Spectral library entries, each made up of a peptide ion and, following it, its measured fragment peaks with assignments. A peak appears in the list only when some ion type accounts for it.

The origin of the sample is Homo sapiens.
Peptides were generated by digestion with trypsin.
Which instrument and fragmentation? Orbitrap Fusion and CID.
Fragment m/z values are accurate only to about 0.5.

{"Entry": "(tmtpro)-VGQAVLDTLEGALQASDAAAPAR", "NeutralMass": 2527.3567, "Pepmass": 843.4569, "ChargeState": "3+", "mzs": [343.18,414.27,415.14,485.31,556.22,671.34,729.80,758.34,759.51,786.65,872.59,886.15,929.56,957.48,987.66,1013.68,1022.70,1049.22,1058.21,1093.78,1330.71,1458.84,1459.81,1571.92,1572.91], "intensities": [25,22,4,3,3,4,10,3,3,6,3,19,12,4,4,2,26,3,73,100,3,7,3,5,2], "ann": ["y3","y4","y4 M+1","y5","y6","y7","b12(2+)","y8","b5","b13(2+)","b6","b15(2+)","b16(2+)","y10","b7","b18-H2O(2+)","b18(2+)","b19-H2O(2+)","b19(2+)","b20(2+)","b10","b12","b12 M+1","b13","b13 M+1"]}
P(correct): 0.99

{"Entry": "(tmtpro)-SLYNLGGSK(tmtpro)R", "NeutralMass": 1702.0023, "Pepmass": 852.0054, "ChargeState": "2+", "mzs": [392.22,668.32,765.15,782.48,808.49,809.48,843.32,895.51,1035.53,1036.64,1198.81,1311.77,1528.92], "intensities": [14,18,17,21,39,19,100,19,26,14,33,15,17], "ann": ["b1","b3","b9(2+)","b4","y5","y5 M+1","precursor-H2O(2+)","b5","y7","y7 M+1","y8","y9","b9"]}
P(correct): 0.99

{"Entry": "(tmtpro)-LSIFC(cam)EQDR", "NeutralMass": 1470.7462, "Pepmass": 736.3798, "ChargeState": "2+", "mzs": [390.28,418.35,707.17,727.78,854.47,1054.62,1297.74], "intensities": [20,100,23,23,16,31,20], "ann": ["a1","y3 or b1","y5","precursor-H2O(2+)","y6","y8 or b6","b8"]}
P(correct): 0.98